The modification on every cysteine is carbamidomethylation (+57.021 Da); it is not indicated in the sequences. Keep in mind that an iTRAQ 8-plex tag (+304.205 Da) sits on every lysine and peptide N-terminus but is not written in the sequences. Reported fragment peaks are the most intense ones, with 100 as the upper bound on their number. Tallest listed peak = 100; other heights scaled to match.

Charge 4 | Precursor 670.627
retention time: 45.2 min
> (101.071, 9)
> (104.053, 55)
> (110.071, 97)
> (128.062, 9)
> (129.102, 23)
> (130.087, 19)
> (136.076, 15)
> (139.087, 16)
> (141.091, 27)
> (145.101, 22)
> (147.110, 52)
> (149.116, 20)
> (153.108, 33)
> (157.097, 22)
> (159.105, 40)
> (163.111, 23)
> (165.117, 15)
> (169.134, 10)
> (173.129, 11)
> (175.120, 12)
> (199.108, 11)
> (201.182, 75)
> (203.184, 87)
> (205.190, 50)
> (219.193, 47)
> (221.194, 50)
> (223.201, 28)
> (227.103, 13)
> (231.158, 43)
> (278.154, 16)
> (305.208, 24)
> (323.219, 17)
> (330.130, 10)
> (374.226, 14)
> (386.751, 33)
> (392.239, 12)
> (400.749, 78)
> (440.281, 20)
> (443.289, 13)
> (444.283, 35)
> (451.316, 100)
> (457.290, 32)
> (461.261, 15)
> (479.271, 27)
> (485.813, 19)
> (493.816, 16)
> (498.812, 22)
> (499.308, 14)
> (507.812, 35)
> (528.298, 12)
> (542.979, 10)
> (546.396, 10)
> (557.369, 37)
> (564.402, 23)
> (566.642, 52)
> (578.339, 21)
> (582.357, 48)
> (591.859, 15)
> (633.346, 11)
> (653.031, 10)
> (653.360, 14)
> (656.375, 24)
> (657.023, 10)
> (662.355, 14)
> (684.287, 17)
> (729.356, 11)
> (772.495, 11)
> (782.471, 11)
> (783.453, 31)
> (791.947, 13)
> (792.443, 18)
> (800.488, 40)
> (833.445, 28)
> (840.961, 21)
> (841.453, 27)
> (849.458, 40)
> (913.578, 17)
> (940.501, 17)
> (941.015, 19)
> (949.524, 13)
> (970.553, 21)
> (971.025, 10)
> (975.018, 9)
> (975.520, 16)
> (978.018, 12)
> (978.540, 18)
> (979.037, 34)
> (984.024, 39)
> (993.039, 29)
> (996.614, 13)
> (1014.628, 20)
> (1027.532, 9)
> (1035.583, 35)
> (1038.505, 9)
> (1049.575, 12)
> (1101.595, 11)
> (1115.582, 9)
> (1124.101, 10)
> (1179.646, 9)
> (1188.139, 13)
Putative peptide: RLPELTPAERDDLSSIMK
Estimated probability: 99%
Not ruled out: none found
Modifications: only the fixed ones; Molecular formula: C102[13C]14H199N31[15N]2O36S; Theoretical neutral mass: 2678.4887 Da; Cleavages seen: 12 of 17; From protein: Galactose-1-phosphate uridylyltransferase (GALT, A0A8C2QVD4); Residues: 244-261; Residues whose order the peaks leave open: L2-E4, P7-A8, R10-D11, L13-S14
Matched peaks:
104.053  Imm-M
199.108  internal TP
227.103  internal PE
231.158  b1++
392.239  b4-NH3++
400.749  b4++
451.316  y1+
457.290  b5++
498.812  b6-H2O++
499.308  b6-NH3++
507.812  b6++
528.298  b11+++
546.396  a2+
557.369  b2-NH3+
566.642  b12+++
582.357  y2+
591.859  b8++
633.346  b14+++
656.375  b9++
662.355  b15+++
772.495  a4+
782.471  y4+
783.453  b4-NH3+
791.947  b11++
792.443  b11++ 13C
800.488  b4+
833.445  y12++
849.458  b12++
913.578  b5+
940.501  y14++
941.015  b14-NH3++
949.524  b14++
984.024  b15-H2O++
993.039  b15++
996.614  b6-H2O+
1014.628  b6+
1049.575  b16++
1101.595  y17-NH3++

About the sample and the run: The sample was taken from Capra hircus. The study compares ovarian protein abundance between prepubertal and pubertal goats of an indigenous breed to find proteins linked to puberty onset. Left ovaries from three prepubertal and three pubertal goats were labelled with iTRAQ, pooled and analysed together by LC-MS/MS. Enzyme: trypsin. MS used: Q Exactive HF.